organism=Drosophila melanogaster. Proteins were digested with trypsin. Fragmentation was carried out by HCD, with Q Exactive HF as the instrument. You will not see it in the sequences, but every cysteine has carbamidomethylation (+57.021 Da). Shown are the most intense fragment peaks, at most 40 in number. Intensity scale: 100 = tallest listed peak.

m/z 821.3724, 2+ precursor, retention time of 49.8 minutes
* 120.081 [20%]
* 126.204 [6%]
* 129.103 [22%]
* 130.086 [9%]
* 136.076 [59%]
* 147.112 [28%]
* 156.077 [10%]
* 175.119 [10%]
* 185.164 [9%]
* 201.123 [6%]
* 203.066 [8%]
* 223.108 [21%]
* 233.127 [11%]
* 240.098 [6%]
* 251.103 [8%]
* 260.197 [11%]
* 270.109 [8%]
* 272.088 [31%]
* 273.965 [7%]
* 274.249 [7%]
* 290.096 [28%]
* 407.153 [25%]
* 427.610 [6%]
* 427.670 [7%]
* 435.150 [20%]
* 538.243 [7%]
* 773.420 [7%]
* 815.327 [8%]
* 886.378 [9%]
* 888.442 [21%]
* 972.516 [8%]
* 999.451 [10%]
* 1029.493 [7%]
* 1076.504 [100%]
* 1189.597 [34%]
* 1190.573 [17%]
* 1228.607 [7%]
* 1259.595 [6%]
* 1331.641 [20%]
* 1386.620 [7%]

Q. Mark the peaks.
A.
y9	1076.504
immonium Y	136.076
y10	1189.597
b3-H2O	272.088
y1	147.112
b3	290.096
y1-H2O	129.103
int SY-CO	223.108
y7	888.442
b4-H2O	435.150
y2	260.197
y1-NH3	130.086
b2	203.066
int SY	251.103
y6	773.420

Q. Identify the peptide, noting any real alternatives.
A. SDSYLGMDQQQELK
Probability correct: 99%
Other contenders: none close

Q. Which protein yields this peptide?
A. RE14391p (Sec63, Q9VS57), residues 694 to 707.

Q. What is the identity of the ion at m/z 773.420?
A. The peak at m/z 773.420 is the ion y6, which here means the last 6 residues (QQQELK), charge 1+.